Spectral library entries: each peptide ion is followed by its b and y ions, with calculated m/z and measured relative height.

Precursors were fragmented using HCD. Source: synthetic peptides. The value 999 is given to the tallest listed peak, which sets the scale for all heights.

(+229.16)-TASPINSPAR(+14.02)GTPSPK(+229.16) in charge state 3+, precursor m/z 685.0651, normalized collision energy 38
mz 280.6839; intensity 40; annotation y3²⁺
mz 329.2103; intensity 110; annotation y4²⁺
mz 331.2179; intensity 519; annotation b1
mz 376.2757; intensity 130; annotation y1
mz 402.2550; intensity 450; annotation b2
mz 473.3285; intensity 969; annotation y2
mz 489.2870; intensity 809; annotation b3
mz 560.3605; intensity 140; annotation y3
mz 577.3481; intensity 180; annotation y9²⁺
mz 619.8564; intensity 120; annotation b10²⁺
mz 620.8642; intensity 140; annotation y10²⁺
mz 648.3671; intensity 60; annotation b11²⁺
mz 657.4133; intensity 999; annotation y4
mz 677.8857; intensity 130; annotation y11²⁺
mz 698.8909; intensity 110; annotation b12²⁺
mz 699.4238; intensity 490; annotation b5
mz 758.4610; intensity 110; annotation y5
mz 782.9540; intensity 679; annotation y13²⁺
mz 790.9333; intensity 180; annotation b14²⁺
mz 813.4668; intensity 340; annotation b6
mz 815.4824; intensity 410; annotation y6
mz 826.4701; intensity 420; annotation y14²⁺
mz 861.9886; intensity 410; annotation y15²⁺
mz 900.4988; intensity 360; annotation b7
mz 1068.5887; intensity 100; annotation b9
mz 1564.9009; intensity 50; annotation y13

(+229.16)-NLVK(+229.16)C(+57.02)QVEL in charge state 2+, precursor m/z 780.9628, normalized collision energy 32
mz 344.2131; intensity 220; annotation b1
mz 457.2972; intensity 290; annotation b2
mz 537.3307; intensity 150; annotation b5²⁺
mz 556.3656; intensity 200; annotation b3
mz 601.3600; intensity 799; annotation b6²⁺
mz 648.3021; intensity 10; annotation y5
mz 650.8942; intensity 799; annotation b7²⁺
mz 715.4155; intensity 999; annotation b8²⁺
mz 913.6235; intensity 40; annotation b4
mz 1005.5601; intensity 160; annotation y6
mz 1073.6542; intensity 10; annotation b5
mz 1104.6284; intensity 110; annotation y7
mz 1201.7128; intensity 20; annotation b6
mz 1217.7125; intensity 80; annotation y8

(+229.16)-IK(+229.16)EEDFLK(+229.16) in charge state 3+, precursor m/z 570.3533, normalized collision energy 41
mz 343.2543; intensity 170; annotation b1
mz 350.7597; intensity 60; annotation b2²⁺
mz 376.2757; intensity 450; annotation y1
mz 415.2810; intensity 130; annotation b3²⁺
mz 479.8023; intensity 110; annotation b4²⁺
mz 489.3598; intensity 220; annotation y2
mz 537.3158; intensity 999; annotation b5²⁺
mz 610.8500; intensity 170; annotation b6²⁺
mz 636.4282; intensity 440; annotation y3
mz 667.3920; intensity 60; annotation b7²⁺
mz 683.9028; intensity 150; annotation y7²⁺
mz 700.5121; intensity 10; annotation b2
mz 751.4551; intensity 120; annotation y4
mz 829.5547; intensity 20; annotation b3
mz 880.4977; intensity 90; annotation y5
mz 958.5974; intensity 20; annotation b4
mz 1009.5403; intensity 90; annotation y6
mz 1073.6243; intensity 150; annotation b5
mz 1220.6927; intensity 40; annotation b6
mz 1333.7767; intensity 20; annotation b7
mz 1366.7982; intensity 10; annotation y7

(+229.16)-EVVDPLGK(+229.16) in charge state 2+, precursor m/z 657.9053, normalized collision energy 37
mz 359.2128; intensity 240; annotation b1
mz 376.2757; intensity 50; annotation y1
mz 433.2972; intensity 150; annotation y2
mz 458.2812; intensity 230; annotation b2
mz 546.3813; intensity 40; annotation y3
mz 557.3496; intensity 130; annotation b3
mz 643.4340; intensity 999; annotation y4
mz 672.3766; intensity 809; annotation b4
mz 758.4610; intensity 120; annotation y5
mz 769.4293; intensity 30; annotation b5
mz 857.5294; intensity 80; annotation y6
mz 882.5134; intensity 50; annotation b6
mz 939.5349; intensity 10; annotation b7
mz 956.5978; intensity 60; annotation y7

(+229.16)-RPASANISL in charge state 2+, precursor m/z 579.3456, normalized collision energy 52
mz 132.1019; intensity 609; annotation y1
mz 219.1339; intensity 400; annotation y2
mz 321.2003; intensity 450; annotation b4²⁺
mz 356.7188; intensity 320; annotation b5²⁺
mz 386.2713; intensity 999; annotation b1
mz 413.7403; intensity 699; annotation b6²⁺
mz 470.2823; intensity 20; annotation b7²⁺
mz 483.3241; intensity 20; annotation b2
mz 641.3932; intensity 240; annotation b4
mz 712.4304; intensity 250; annotation b5
mz 826.4733; intensity 599; annotation b6

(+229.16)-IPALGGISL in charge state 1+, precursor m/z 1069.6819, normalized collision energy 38
mz 219.1339; intensity 70; annotation y2
mz 343.2543; intensity 999; annotation b1
mz 440.3070; intensity 90; annotation b2
mz 446.2609; intensity 10; annotation y5
mz 511.3441; intensity 320; annotation b3
mz 559.3450; intensity 10; annotation y6
mz 624.4282; intensity 110; annotation b4
mz 681.4497; intensity 80; annotation b5
mz 727.4349; intensity 100; annotation y8
mz 738.4711; intensity 150; annotation b6
mz 851.5552; intensity 40; annotation b7
mz 938.5872; intensity 20; annotation b8

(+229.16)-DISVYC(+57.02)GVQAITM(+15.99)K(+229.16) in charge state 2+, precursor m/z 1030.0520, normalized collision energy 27
mz 345.1971; intensity 599; annotation b1
mz 376.2757; intensity 460; annotation y1
mz 458.2812; intensity 629; annotation b2
mz 523.3112; intensity 210; annotation y2
mz 545.3132; intensity 579; annotation b3
mz 624.3588; intensity 689; annotation y3
mz 644.3817; intensity 999; annotation b4
mz 708.3649; intensity 20; annotation y10²⁺
mz 737.4429; intensity 220; annotation y4
mz 807.4450; intensity 559; annotation b5
mz 808.4800; intensity 410; annotation y5
mz 936.5386; intensity 320; annotation y6
mz 967.4756; intensity 350; annotation b6
mz 1024.4971; intensity 200; annotation b7
mz 1035.6069; intensity 60; annotation y7
mz 1092.6284; intensity 250; annotation y8
mz 1123.5656; intensity 380; annotation b8
mz 1251.6241; intensity 180; annotation b9
mz 1252.6591; intensity 350; annotation y9
mz 1322.6613; intensity 160; annotation b10
mz 1415.7224; intensity 280; annotation y10
mz 1435.7452; intensity 180; annotation b11
mz 1514.7909; intensity 80; annotation y11
mz 1536.7930; intensity 60; annotation b12
mz 1601.8229; intensity 120; annotation y12
mz 1683.8284; intensity 20; annotation b13

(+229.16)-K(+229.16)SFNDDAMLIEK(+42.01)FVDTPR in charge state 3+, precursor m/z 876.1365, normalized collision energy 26
mz 272.1717; intensity 160; annotation y2
mz 373.2194; intensity 420; annotation y3
mz 488.2463; intensity 160; annotation y4
mz 525.8029; intensity 500; annotation b5²⁺
mz 583.3163; intensity 589; annotation b6²⁺
mz 587.3148; intensity 120; annotation y5
mz 618.8349; intensity 430; annotation b7²⁺
mz 684.3551; intensity 579; annotation b8²⁺
mz 734.3832; intensity 200; annotation y6
mz 740.8972; intensity 999; annotation b9²⁺
mz 797.4392; intensity 609; annotation b10²⁺
mz 861.9604; intensity 310; annotation b11²⁺
mz 904.4887; intensity 210; annotation y7
mz 947.0132; intensity 310; annotation b12²⁺
mz 1020.5474; intensity 170; annotation b13²⁺
mz 1033.5312; intensity 370; annotation y8
mz 1127.5951; intensity 290; annotation b15²⁺
mz 1146.6154; intensity 270; annotation y9
mz 1178.1190; intensity 150; annotation b16²⁺
mz 1236.6625; intensity 90; annotation b7
mz 1259.6995; intensity 150; annotation y10
mz 1461.7770; intensity 100; annotation y12

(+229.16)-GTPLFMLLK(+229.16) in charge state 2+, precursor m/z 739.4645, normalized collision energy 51
mz 287.1917; intensity 929; annotation b1
mz 376.2757; intensity 480; annotation y1
mz 388.2393; intensity 999; annotation b2
mz 485.2921; intensity 50; annotation b3
mz 489.3598; intensity 220; annotation y2
mz 598.3762; intensity 579; annotation b4
mz 602.4438; intensity 100; annotation y3
mz 733.4844; intensity 40; annotation y4
mz 745.4446; intensity 280; annotation b5
mz 876.4851; intensity 50; annotation b6
mz 880.5527; intensity 20; annotation y5

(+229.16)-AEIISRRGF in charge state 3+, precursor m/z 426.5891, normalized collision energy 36
mz 166.0863; intensity 30; annotation y1
mz 223.1077; intensity 10; annotation y2
mz 268.1586; intensity 10; annotation y4²⁺
mz 301.2073; intensity 170; annotation b1
mz 368.2166; intensity 10; annotation y6²⁺
mz 379.2088; intensity 50; annotation y3
mz 424.7587; intensity 100; annotation y7²⁺
mz 430.2499; intensity 999; annotation b2
mz 450.2792; intensity 20; annotation b6²⁺
mz 489.2800; intensity 50; annotation y8²⁺
mz 543.3340; intensity 460; annotation b3
mz 622.3420; intensity 30; annotation y5
mz 656.4180; intensity 30; annotation b4
mz 735.4260; intensity 20; annotation y6